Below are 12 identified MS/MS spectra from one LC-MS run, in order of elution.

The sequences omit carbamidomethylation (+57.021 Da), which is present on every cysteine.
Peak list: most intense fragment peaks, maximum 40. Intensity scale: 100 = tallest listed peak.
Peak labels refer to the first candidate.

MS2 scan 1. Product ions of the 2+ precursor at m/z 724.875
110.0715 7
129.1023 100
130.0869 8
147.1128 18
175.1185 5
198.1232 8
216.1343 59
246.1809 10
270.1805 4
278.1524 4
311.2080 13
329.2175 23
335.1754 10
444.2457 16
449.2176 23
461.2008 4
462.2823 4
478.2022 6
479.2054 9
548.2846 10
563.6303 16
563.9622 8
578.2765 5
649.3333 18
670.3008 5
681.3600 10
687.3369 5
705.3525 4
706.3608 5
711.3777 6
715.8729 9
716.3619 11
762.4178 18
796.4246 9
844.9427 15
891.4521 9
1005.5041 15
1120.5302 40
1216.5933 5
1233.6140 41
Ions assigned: 129.10 is y1-H2O, 130.09 is y1-NH3, 147.11 is y1, 198.12 is b2-H2O, 216.13 is b2, 278.15 is y2, 311.21 is b3-H2O, 329.22 is b3, 335.18 is y3, 444.25 is b4, 449.22 is y4, 548.28 is y5, 649.33 is y6, 670.30 is b6-NH3, 681.36 is y12^2, 687.34 is b6, 715.87 is parent-H2O^2, 716.36 is parent-NH3^2, 762.42 is y7, 891.45 is y8, 1005.50 is y9, 1120.53 is y10, 1216.59 is y11-NH3, 1233.61 is y11
Top hit: SKIDNELTVNGMK (0.99)
Calculated mass: 1447.7341 Da; Explained intensity: 80%; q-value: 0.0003; Order not fixed by the main ion series: none

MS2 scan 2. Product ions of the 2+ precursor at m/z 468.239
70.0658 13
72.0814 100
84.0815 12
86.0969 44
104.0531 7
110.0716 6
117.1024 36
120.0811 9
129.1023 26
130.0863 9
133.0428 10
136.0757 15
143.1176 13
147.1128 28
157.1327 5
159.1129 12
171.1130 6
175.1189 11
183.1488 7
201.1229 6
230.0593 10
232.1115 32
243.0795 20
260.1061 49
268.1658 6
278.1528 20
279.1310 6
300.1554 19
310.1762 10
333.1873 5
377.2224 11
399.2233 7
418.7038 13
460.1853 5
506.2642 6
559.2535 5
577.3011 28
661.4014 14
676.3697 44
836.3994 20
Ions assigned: 72.08 is imm V, 84.08 is imm K-NH3, 104.05 is imm M, 129.10 is y1-H2O, 130.09 is y1-NH3, 133.04 is imm C(cam), 143.12 is int(VA-CO), 147.11 is y1, 171.11 is int(VA), 232.11 is a2, 260.11 is b2, 278.15 is y2, 300.16 is int(VAE), 377.22 is y3, 399.22 is int(VAEV), 418.70 is y7^2, 460.19 is int(CVAE), 506.26 is y4, 559.25 is b5, 577.30 is y5, 676.37 is y6, 836.40 is y7
Top hit: VCVAEVMK (0.99)
Calculated mass: 934.4616 Da; Explained intensity: 66%; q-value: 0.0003; Order not fixed by the main ion series: none

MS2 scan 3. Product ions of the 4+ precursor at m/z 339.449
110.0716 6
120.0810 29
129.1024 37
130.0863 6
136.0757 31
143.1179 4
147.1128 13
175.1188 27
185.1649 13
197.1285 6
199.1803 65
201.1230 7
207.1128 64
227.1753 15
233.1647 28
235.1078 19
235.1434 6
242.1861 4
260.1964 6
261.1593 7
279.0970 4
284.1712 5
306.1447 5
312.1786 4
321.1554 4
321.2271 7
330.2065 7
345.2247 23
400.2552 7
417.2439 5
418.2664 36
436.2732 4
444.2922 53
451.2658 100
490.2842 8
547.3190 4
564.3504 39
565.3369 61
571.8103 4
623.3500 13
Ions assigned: 110.07 is imm H, 129.10 is y1-H2O, 130.09 is y1-NH3, 136.08 is imm Y, 147.11 is y1, 185.16 is a2, 284.17 is y2, 312.18 is y5^2, 490.28 is y8^2, 571.81 is y9^2, 623.35 is y5
Top hit: LVYDIKPEIHK (0.90)
Calculated mass: 1353.7656 Da; Explained intensity: 18%; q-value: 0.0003; Order not fixed by the main ion series: L1-V2, D4-K6, P7-I9

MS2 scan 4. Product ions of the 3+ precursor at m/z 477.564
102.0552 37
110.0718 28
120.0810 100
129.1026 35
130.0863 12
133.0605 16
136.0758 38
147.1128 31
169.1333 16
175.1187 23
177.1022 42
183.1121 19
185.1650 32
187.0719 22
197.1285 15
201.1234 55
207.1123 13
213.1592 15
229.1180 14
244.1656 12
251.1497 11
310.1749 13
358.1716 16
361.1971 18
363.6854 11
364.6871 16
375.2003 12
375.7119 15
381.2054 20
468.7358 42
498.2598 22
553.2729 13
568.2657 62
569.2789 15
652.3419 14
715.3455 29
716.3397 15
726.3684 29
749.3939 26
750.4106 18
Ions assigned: 102.06 is imm E, 120.08 is imm F, 129.10 is y1-H2O, 130.09 is y1-NH3, 136.08 is imm Y, 147.11 is y1, 185.17 is a2, 213.16 is b2, 310.17 is y2, 358.17 is y6^2, 568.27 is y5, 715.35 is y6, 716.34 is b7
Top hit: IVTSEGEFGNSYK (0.90)
Calculated mass: 1429.6725 Da; Explained intensity: 44%; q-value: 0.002; Order not fixed by the main ion series: I1-V2, T3-E7, G9-S11

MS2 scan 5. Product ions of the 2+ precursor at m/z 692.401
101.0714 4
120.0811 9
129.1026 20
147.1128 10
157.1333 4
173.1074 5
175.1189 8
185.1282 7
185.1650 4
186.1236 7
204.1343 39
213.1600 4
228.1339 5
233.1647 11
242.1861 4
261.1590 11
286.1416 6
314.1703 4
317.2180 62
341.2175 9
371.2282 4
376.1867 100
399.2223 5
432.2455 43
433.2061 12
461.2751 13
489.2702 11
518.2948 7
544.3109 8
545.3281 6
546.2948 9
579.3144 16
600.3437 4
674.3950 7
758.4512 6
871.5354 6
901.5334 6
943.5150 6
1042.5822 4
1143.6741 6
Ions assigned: 101.07 is imm Q, 157.13 is a2, 175.12 is y1, 185.13 is b2, 314.17 is b3, 600.34 is y10^2, 758.45 is y6, 871.54 is y7
Top hit: ALEAQIKDLQVR (0.90)
Calculated mass: 1382.7882 Da; Explained intensity: 8%; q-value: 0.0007; Order not fixed by the main ion series: A1-L2, A4-Q5, K7-V11

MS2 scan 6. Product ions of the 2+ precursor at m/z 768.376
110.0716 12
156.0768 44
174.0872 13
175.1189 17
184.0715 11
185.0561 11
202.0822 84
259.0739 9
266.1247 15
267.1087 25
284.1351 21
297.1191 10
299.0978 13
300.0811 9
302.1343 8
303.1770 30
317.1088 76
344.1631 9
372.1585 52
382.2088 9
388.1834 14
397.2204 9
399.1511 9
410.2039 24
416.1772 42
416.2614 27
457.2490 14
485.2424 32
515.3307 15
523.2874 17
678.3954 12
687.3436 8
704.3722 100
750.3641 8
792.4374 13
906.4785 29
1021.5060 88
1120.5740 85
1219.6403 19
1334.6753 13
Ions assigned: 174.09 is a2, 175.12 is y1, 184.07 is b2-H2O, 185.06 is b2-NH3, 202.08 is b2, 299.10 is b3-H2O, 300.08 is b3-NH3, 302.13 is int(SDV), 303.18 is y3, 317.11 is b3, 388.18 is a4, 399.15 is b4-NH3, 416.18 is b4, 416.26 is y4, 515.33 is y5, 678.40 is y6, 792.44 is y7, 906.48 is y8, 1021.51 is y9, 1120.57 is y10, 1219.64 is y11, 1334.68 is y12
Top hit: NSDVVDNNYVLGAR (0.99)
Calculated mass: 1534.7376 Da; Explained intensity: 60%; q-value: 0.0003; Order not fixed by the main ion series: N1-S2, G12-A13

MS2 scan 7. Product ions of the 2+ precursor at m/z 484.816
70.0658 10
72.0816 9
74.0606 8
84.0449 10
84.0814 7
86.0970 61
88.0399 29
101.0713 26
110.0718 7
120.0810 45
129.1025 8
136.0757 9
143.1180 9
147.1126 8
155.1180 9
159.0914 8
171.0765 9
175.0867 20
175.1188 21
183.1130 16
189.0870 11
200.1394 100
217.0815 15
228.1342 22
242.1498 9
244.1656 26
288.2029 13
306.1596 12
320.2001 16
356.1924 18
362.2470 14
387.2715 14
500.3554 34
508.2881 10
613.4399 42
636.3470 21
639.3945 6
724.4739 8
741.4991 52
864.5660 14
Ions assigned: 72.08 is imm V, 84.04 is imm Q-NH3, 86.10 is imm L/I, 101.07 is imm Q, 175.12 is y1, 200.14 is a2, 228.13 is b2, 242.15 is int(LQ), 288.20 is y2, 356.19 is b3, 387.27 is y3, 500.36 is y4, 613.44 is y5, 724.47 is y6-NH3, 741.50 is y6
Top hit: NLQILVLR (0.99)
Calculated mass: 967.6179 Da; Explained intensity: 56%; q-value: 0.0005; Order not fixed by the main ion series: N1-L2

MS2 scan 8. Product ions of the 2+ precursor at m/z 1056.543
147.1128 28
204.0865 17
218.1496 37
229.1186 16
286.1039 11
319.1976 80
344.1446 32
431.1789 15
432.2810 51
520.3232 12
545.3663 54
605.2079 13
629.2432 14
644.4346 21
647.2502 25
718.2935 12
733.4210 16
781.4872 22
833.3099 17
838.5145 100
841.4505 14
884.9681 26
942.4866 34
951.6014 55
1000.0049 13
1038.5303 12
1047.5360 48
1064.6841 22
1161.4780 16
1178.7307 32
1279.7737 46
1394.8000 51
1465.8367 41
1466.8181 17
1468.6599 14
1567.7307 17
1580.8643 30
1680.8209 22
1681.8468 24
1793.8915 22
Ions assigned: 147.11 is y1, 218.15 is y2, 229.12 is b2, 319.20 is y3, 344.14 is b3, 431.18 is b4, 432.28 is y4, 545.37 is y5, 629.24 is b6-H2O, 644.43 is y6, 647.25 is b6, 718.29 is b7, 733.42 is y14^2, 781.49 is y7, 833.31 is b8, 838.51 is y8, 841.45 is y16^2, 884.97 is y17^2, 942.49 is y18^2, 951.60 is y9, 1000.00 is y19^2, 1047.54 is parent-H2O^2, 1064.68 is y10, 1161.48 is b11, 1178.73 is y11, 1279.77 is y12, 1394.80 is y13, 1465.84 is y14, 1468.66 is b14, 1567.73 is b15, 1580.86 is y15, 1680.82 is b16, 1793.89 is b17
Top hit: LDDSTDADTNLLGHVLLTAK (0.99)
Calculated mass: 2111.0746 Da; Explained intensity: 91%; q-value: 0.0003; Order not fixed by the main ion series: none

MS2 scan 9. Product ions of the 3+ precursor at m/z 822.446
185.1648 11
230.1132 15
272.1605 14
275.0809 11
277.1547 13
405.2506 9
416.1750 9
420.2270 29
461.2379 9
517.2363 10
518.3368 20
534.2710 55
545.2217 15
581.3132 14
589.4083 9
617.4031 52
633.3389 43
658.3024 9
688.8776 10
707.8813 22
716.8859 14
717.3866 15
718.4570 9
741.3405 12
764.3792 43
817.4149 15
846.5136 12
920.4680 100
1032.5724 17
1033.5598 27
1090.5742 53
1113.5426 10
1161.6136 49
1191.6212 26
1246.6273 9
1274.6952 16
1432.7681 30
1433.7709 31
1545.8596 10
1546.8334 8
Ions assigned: 230.11 is int(TQ), 272.16 is int(LTG), 275.08 is int(NC), 277.15 is int(IY), 405.25 is b3, 416.18 is int(TQGE), 420.23 is y3, 518.34 is b4, 534.27 is y4, 581.31 is b10^2, 589.41 is a5, 617.40 is b5, 633.34 is y5, 707.88 is b13-H2O^2, 716.89 is b13^2, 717.39 is y13^2, 718.46 is b6, 764.38 is y6, 846.51 is b7, 920.47 is y8, 1032.57 is b9, 1033.56 is y9, 1090.57 is y10, 1161.61 is b10, 1191.62 is y11, 1274.70 is b11, 1432.77 is b13, 1433.77 is b13 isotope, 1545.86 is b14
Top hit: KIYLVTQGEELTGLVGMVNCLK (0.98)
Calculated mass: 2464.3070 Da; Explained intensity: 87%; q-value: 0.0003; Order not fixed by the main ion series: K1-Y3, G8-E9, V15-G16, C20-K22

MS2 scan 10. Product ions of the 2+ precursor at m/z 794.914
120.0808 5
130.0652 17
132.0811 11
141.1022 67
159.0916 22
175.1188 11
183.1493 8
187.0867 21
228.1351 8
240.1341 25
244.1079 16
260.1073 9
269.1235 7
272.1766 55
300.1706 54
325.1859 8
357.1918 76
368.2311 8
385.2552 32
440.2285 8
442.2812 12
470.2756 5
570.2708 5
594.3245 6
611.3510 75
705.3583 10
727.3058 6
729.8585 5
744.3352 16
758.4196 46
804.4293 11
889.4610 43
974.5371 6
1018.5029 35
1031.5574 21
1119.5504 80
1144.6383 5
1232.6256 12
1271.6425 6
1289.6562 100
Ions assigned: 120.08 is imm F, 159.09 is imm W, 175.12 is y1, 244.11 is int(WG), 272.18 is a2, 300.17 is b2, 357.19 is b3, 368.23 is y3-NH3, 385.26 is y3, 442.28 is a4, 470.28 is b4, 594.32 is y5-NH3, 611.35 is y5, 729.86 is y12-NH3^2, 758.42 is y6, 889.46 is y7, 1018.50 is y8, 1119.55 is y9, 1232.63 is y10, 1271.64 is y11-H2O, 1289.66 is y11
Top hit: LWGLTEMFPEPIR (0.99)
Calculated mass: 1587.8119 Da; Explained intensity: 72%; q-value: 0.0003; Order not fixed by the main ion series: L1-W2, P9-E10, P11-I12

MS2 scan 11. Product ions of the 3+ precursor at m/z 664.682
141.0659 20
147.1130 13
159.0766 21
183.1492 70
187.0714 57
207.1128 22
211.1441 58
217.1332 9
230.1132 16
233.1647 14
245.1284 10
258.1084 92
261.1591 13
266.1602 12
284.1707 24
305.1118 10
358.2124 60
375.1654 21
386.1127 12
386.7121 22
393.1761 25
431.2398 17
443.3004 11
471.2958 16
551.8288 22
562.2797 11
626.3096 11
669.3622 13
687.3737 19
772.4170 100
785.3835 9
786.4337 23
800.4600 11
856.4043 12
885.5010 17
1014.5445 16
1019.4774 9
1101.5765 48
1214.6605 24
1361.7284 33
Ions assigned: 147.11 is y1, 159.08 is a2, 183.15 is int(PI-CO), 187.07 is b2, 211.14 is int(PI), 230.11 is a3, 233.16 is int(IF-CO), 258.11 is b3, 261.16 is int(IF), 266.16 is y2-H2O, 284.17 is y2, 358.21 is int(PIF), 386.71 is y6^2, 431.24 is y3, 471.30 is int(PIFL), 562.28 is y4, 626.31 is int(PLMFH), 687.37 is int(PIFLSE), 772.42 is y6, 786.43 is y13^2, 885.50 is y7, 1014.54 is y8, 1101.58 is y9, 1214.66 is y10, 1361.73 is y11
Top hit: ADAYPIFLSEIPLMFHK (0.99)
Calculated mass: 1991.0227 Da; Explained intensity: 79%; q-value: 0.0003; Order not fixed by the main ion series: A1-D2, P5-I6, P12-L13

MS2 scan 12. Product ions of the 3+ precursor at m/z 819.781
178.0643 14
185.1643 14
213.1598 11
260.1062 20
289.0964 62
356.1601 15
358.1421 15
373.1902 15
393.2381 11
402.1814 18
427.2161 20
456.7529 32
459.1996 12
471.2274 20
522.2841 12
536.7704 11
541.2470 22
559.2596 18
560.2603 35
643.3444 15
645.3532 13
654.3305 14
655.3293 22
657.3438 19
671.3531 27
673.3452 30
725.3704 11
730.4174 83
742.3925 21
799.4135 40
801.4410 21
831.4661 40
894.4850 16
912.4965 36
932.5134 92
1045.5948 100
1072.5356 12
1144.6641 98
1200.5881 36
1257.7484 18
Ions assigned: 185.16 is int(IV-CO), 213.16 is int(IV), 260.11 is b2, 289.10 is int(CQ), 356.16 is b3-NH3, 358.14 is int(PME), 373.19 is b3, 402.18 is int(LCQ), 459.20 is int(GLCQ), 471.23 is int(PMEL), 541.25 is b6-NH3, 654.33 is b7-NH3, 671.35 is b7, 725.37 is b8-NH3, 730.42 is y6, 742.39 is b8, 799.41 is b9, 831.47 is y7, 894.49 is b10-H2O, 912.50 is b10, 932.51 is y8, 1045.59 is y9, 1072.54 is b11, 1144.66 is y10, 1200.59 is b12, 1257.75 is y11
Top hit: QMLAGGLAGLCQIVITTPMELLK (0.99)
Calculated mass: 2456.3205 Da; Explained intensity: 76%; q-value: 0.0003; Order not fixed by the main ion series: Q1-M2, A4-L7, P18-K23

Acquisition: The biological source of the sample is Psylliodes chrysocephalus. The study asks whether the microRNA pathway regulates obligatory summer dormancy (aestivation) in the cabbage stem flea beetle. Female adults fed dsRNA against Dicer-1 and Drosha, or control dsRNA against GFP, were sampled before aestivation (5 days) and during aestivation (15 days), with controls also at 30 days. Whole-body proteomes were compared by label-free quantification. The sample: material: whole body, adult females (pool of 4). Peptides were produced with trypsin as the protease. The instrument in this experiment was Q Exactive; ions were fragmented by HCD.